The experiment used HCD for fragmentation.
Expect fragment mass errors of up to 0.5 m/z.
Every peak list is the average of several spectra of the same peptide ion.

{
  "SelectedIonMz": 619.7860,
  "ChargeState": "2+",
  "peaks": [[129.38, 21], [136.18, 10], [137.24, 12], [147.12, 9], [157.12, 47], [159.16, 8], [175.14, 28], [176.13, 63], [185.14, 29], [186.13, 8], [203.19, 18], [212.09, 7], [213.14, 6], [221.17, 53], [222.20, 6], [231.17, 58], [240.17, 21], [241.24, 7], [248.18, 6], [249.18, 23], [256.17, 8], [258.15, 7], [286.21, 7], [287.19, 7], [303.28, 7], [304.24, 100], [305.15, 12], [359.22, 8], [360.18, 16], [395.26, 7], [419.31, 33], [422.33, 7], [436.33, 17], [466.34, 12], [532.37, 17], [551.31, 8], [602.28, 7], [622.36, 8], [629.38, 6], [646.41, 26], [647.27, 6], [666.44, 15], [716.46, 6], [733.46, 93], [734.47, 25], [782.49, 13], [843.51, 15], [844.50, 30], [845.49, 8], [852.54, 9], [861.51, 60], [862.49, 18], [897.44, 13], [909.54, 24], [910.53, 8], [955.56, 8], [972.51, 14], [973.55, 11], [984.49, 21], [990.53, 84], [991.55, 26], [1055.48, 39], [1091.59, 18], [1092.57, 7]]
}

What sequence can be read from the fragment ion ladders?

For precursor m/z 619.7860 and charge 2+: neutral mass 1237.557 Da.

y ions read from the C-terminal end; the starting point is water plus a proton (19.018):
y1 175.14: +156.12 = R
y2 304.24: +129.10 = E
y3 419.31: +115.07 = D
y4 532.37: +113.06 = L/I
y5 646.41: +114.04 = N
y6 733.46: +87.05 = S
y7 861.51: +128.05 = K/Q
y8 990.53: +129.02 = E
y9 1091.59: +101.06 = T
Difference between MH+ and the last y ion: 146.97 = F

The peptide in the match is FTEQSNIDER, at 1237.557 Da by calculation. Telling L from I or K from Q takes more than these masses.

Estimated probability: 0.99
Peak identities: y_1-H2O = 157.12 | y_1 = 175.14 | a_2 = 221.17 | b_2-H2O = 231.17 | b_2 = 249.18 | y_2-H2O = 286.21 | y_2 = 304.24 | b_3-H2O = 360.18 | y_3 = 419.31 | y_7-H2O++ = 422.33 | y_4 = 532.37 | y_5-NH3 = 629.38 | y_5 = 646.41 | y_5 iso1 = 647.27 | y_6-NH3 = 716.46 | y_6 = 733.46 | y_6 iso1 = 734.47 | y_7-H2O = 843.51 | y_7-NH3 = 844.50 | y_7-NH3 iso1 = 845.49 | y_7 = 861.51 | y_7 iso1 = 862.49 | y_8-H2O = 972.51 | y_8 = 990.53 | y_8 iso1 = 991.55 | y_9 = 1091.59 | y_9 iso1 = 1092.57